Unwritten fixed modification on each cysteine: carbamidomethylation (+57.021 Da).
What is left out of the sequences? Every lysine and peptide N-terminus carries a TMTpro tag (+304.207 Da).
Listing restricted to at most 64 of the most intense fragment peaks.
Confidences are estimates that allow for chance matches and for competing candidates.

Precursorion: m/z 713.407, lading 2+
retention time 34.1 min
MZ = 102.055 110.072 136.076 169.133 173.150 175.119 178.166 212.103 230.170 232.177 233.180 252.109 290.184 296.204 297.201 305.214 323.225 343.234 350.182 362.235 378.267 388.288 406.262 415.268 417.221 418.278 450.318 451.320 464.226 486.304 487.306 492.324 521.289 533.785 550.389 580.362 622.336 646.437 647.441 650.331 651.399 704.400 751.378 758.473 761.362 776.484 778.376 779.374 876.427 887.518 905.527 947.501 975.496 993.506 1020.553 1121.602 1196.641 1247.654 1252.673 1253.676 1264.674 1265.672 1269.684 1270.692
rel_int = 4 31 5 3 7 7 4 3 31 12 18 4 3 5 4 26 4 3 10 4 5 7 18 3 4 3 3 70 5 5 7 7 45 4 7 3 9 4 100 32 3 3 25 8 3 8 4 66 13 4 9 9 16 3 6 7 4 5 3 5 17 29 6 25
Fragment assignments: y1 (451.32) | y2 (550.39) | y3 (647.44) | y4 (776.48) | y5 (905.53) | y6 (1020.55) | b1 (406.26) | b2 (521.29) | b3 (650.33) | b4 (779.37) | b5 (876.43) | b6 (975.50) | y4-H2O (758.47) | y5-H2O (887.52) | b4-H2O (761.36) | a1 (378.27) | a3 (622.34) | a4 (751.38) | a6 (947.50) | p-H2O++ (704.40) | imm E (102.06) | intact tag (305.21)
Possible peptides:
  TDEEPVK, probability 99%
Modifications: only the fixed ones | Molecular formula: C50[13C]14H106N10[15N]4O21 | Calculated mass: 1424.8008 Da | Cleavages seen: 6 of 6 | Peptide ends: one end was not made by the enzyme

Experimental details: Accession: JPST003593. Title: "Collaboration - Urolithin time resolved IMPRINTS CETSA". Derived from Homo sapiens. Sample details: strain: HEK293; material: cells; fraction: 2. The sample was digested using trypsin. The peptide ions were fragmented by HCD; the mass spectrometer was Q Exactive.